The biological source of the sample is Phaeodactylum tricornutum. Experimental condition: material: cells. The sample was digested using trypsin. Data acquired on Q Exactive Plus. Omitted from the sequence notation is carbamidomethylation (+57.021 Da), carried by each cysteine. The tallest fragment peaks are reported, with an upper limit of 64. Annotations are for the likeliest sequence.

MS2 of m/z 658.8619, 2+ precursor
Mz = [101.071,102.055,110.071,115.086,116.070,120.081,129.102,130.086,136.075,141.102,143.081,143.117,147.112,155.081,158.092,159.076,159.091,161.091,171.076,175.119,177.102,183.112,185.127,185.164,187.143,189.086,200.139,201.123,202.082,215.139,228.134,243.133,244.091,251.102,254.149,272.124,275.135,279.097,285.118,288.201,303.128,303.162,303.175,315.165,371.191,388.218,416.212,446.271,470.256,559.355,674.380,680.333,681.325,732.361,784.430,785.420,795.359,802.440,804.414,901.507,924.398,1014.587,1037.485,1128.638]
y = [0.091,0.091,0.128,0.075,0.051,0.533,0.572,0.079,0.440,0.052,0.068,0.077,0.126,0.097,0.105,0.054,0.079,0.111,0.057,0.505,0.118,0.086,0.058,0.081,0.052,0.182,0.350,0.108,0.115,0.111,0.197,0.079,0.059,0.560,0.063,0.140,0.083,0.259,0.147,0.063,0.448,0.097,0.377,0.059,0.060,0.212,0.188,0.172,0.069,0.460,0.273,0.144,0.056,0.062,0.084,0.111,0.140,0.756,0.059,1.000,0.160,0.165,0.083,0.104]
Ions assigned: 101.071 is Imm-Q; 158.092 is y1-17; 159.076 is int GT; 161.091 is a2; 171.076 is b2-18; 175.119 is y1; 187.143 is int TL-28; 189.086 is b2; 200.139 is int NI-28; 202.082 is int SN; 215.139 is int TL; 228.134 is int NI; 244.091 is int QD; 275.135 is a3; 285.118 is b3-18; 288.201 is y2; 303.128 is b3; 315.165 is int SNI; 388.218 is a4; 416.212 is b4; 446.271 is y4; 559.355 is y5; 674.380 is y6; 784.430 is y7-18; 785.420 is y7-17; 802.440 is y7; 901.507 is y8; 1014.587 is y9; 1128.638 is y10
Top hit: TSNIVQDLGTLR (very strong)
Mass error: -0.3 ppm | Explained intensity: 54% | Source protein: Coatomer subunit delta (PTTT1_LOCUS35330, A0A8J9X741) | Location: 74-85 | Precursor neutral mass: 1315.709 Da | Residues whose order the peaks leave open: T1-S2, G9-T10
Probable second peptide in the scan: DYLEDYVDQR (2+, m/z 658.29): 279.097 is b2; 303.175 is y2; 680.333 is y5; 795.359 is y6; 924.398 is y7; 1037.485 is y8